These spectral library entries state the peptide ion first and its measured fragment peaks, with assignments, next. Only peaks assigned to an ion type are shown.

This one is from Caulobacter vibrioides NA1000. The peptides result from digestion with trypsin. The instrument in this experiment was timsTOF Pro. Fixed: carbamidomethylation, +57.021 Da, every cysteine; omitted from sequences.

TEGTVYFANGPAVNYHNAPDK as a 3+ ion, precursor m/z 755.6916
201.126 / 5 = int. TV
213.087 / 5 = b2-H2O
231.096 / 8 = b2
270.109 / 5 = b3-H2O
288.122 / 12 = b3
359.191 / 12 = y3
371.156 / 18 = b4-H2O
389.168 / 14 = b4
460.239 / 8 = a5
470.217 / 18 = b5-H2O
479.724 / 5 = y8 2+
488.232 / 19 = b5
529.263 / 8 = y9 2+
544.275 / 5 = y5
623.306 / 6 = a6
651.306 / 15 = b6
681.327 / 9 = y6
725.838 / 8 = y14-NH3 2+
930.443 / 11 = y17-NH3 2+
1008.977 / 15 = y19-H2O 2+
1225.590 / 24 = y11
1396.669 / 20 = y13
1614.760 / 27 = y15
1760.795 / 12 = y16-NH3
1777.828 / 100 = y16
1876.902 / 32 = y17
1977.946 / 8 = y18
2034.963 / 87 = y19
Est. probability: 99%

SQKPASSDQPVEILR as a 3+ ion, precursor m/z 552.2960
216.096 / 9 = b2
226.155 / 5 = int. KP
271.175 / 6 = y2-NH3
288.200 / 7 = y2
326.167 / 7 = int. PVE
342.201 / 4 = int. VEI
354.722 / 5 = y6-H2O 2+
392.670 / 6 = b8-NH3 2+
401.284 / 17 = y3
418.755 / 8 = y7-H2O 2+
456.215 / 4 = b9-H2O 2+
456.715 / 8 = b9-NH3 2+
458.182 / 9 = int. PASSD
530.329 / 56 = y4
599.320 / 5 = b6
629.395 / 49 = y5
709.429 / 4 = y6-NH3
711.403 / 5 = y13-H2O 2+
720.390 / 8 = y13 2+
726.449 / 100 = y6
801.377 / 31 = b8
837.498 / 13 = y7-NH3
Est. probability: 98%